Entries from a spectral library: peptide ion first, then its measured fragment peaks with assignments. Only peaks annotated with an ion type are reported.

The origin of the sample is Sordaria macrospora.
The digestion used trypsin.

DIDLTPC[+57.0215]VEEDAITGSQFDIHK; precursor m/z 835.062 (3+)
201.123[82.6] "a2"
215.138[5.2] "internal LT"
229.118[37.9] "b2"
230.096[4.2] "internal PC[+57.0215]-CO"
258.091[21.8] "internal PC[+57.0215]"
284.172[16.3] "y2"
312.154[7.0] "internal DLT-H2O"
326.135[2.4] "b3-H2O"
330.166[16.0] "internal DLT"
344.145[69.1] "b3"
357.158[14.6] "internal PC[+57.0215]V"
397.257[7.0] "y3"
429.233[3.6] "a4"
457.229[9.4] "b4"
458.210[5.2] "internal TPC[+57.0215]V"
486.201[15.8] "internal PC[+57.0215]VE"
512.280[5.4] "y4"
540.265[4.1] "b5-H2O"
558.278[16.0] "b5"
615.245[10.3] "internal PC[+57.0215]VEE"
659.357[6.0] "y5"
730.272[17.3] "internal PC[+57.0215]VEED"
787.412[3.1] "y6"
874.437[6.6] "y7"
931.457[36.1] "y8"
964.945[5.6] "y17-NH3^2"
1015.471[10.3] "y9-NH3"
1032.510[63.4] "y9"
1145.600[23.2] "y10"
1216.640[10.4] "y11"
1331.661[16.2] "y12"
1443.678[3.6] "y13-NH3"
1460.675[6.5] "y13"
1589.745[10.2] "y14"
1688.779[4.8] "y15"
1945.896[100.0] "y17"
2046.935[23.0] "y18"
Assignment confidence: 99%

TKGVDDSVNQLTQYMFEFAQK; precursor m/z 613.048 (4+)
230.149[6.3] "b2"
258.144[17.2] "y2-NH3"
272.124[5.9] "internal GVD"
275.171[10.6] "y2"
346.208[17.4] "y3"
356.192[9.2] "internal NQL"
493.277[43.6] "y4"
616.292[5.1] "b6"
622.316[33.3] "y5"
685.313[22.6] "b7-H2O"
703.327[37.1] "b7"
769.387[100.0] "y6"
900.427[39.6] "y7"
1044.484[21.4] "b10"
1063.492[18.9] "y8"
Assignment confidence: 99%

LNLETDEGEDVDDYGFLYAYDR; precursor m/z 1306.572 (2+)
200.140[8.1] "a2"
211.108[8.9] "b2-NH3"
217.082[4.3] "internal TD"
228.134[92.5] "b2"
243.134[15.7] "internal LE"
245.077[4.6] "internal DE"
290.146[20.4] "y2"
302.098[3.7] "internal DEG"
341.217[31.5] "b3"
344.181[5.9] "internal LET"
346.124[7.3] "internal ETD"
357.177[14.1] "internal NLE"
442.267[5.9] "a4"
453.207[41.7] "y3"
458.227[4.6] "internal NLET"
459.208[6.4] "internal LETD"
470.261[13.2] "b4"
524.245[87.8] "y4"
553.299[4.9] "b5-H2O"
554.286[4.6] "b5-NH3"
668.322[4.2] "b6-H2O"
669.312[5.3] "b6-NH3"
686.334[6.4] "b6"
687.310[92.3] "y5"
797.361[5.7] "b7-H2O"
798.354[7.6] "b7-NH3"
800.394[59.7] "y6"
815.376[6.2] "b7"
947.469[14.0] "y7"
1004.483[82.9] "y8"
1116.469[4.3] "b10"
1167.547[87.8] "y9"
1282.572[56.9] "y10"
1397.600[100.0] "y11"
1496.666[40.9] "y12"
1611.700[31.4] "y13"
1612.693[57.2] "y13 M+1"
1740.754[9.6] "y14"
1797.773[31.6] "y15"
1908.793[13.9] "b17-NH3"
1925.829[8.8] "b17"
1926.799[28.1] "y16"
2041.830[32.6] "y17"
2142.883[39.9] "y18"
2253.898[7.0] "y19-H2O"
2271.901[8.6] "y19"
Assignment confidence: 99%